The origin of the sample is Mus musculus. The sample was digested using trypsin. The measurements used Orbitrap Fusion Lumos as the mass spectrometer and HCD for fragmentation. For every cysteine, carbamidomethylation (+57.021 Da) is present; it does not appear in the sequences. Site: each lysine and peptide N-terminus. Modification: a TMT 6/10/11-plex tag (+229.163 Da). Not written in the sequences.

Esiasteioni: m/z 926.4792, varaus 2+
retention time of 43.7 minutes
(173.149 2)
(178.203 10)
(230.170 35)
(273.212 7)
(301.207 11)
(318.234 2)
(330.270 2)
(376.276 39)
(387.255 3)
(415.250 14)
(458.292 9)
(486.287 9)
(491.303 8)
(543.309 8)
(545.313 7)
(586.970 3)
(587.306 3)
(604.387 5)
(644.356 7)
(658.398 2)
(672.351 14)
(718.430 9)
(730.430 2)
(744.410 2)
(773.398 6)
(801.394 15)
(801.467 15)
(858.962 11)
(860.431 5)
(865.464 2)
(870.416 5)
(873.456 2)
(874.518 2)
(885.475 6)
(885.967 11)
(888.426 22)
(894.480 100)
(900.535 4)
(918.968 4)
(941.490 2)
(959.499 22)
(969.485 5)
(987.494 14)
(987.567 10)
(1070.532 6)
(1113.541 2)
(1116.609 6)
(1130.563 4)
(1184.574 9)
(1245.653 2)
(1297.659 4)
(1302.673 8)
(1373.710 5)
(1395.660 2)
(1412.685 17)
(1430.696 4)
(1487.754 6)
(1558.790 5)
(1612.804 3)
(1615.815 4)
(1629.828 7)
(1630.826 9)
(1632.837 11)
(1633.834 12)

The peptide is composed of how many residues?
Residues: 13.

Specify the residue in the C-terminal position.
Lysine [K].

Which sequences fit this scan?
ANAGEESVM[+15.9949]NLDK - 0.99

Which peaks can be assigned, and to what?
whole tag (230.170), a1 (273.212), b1 (301.207), y1 (376.276), a2 (387.255), b2 (415.250), a3 (458.292), b3 (486.287), y2 (491.303), b4 (543.309), y3 (604.387), a5 (644.356), b5 (672.351), y4 (718.430), a6 (773.398), b6 (801.394), y5-CH4SO (801.467), a7 (860.431), y5 (865.464), b7-H2O (870.416), b7 (888.426), parent-CH4SO++ (894.480), y6-CH4SO (900.535), a8 (959.499), b8-H2O (969.485), b8 (987.494), y7-CH4SO (987.567), b9-CH4SO (1070.532), y8-CH4SO (1116.609), b10-CH4SO (1184.574), y9-CH4SO (1245.653), b11-CH4SO (1297.659), y10-CH4SO (1302.673), y11-CH4SO (1373.710), b12-CH4SO (1412.685), y12-CH4SO (1487.754)

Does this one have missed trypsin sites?
No site was missed.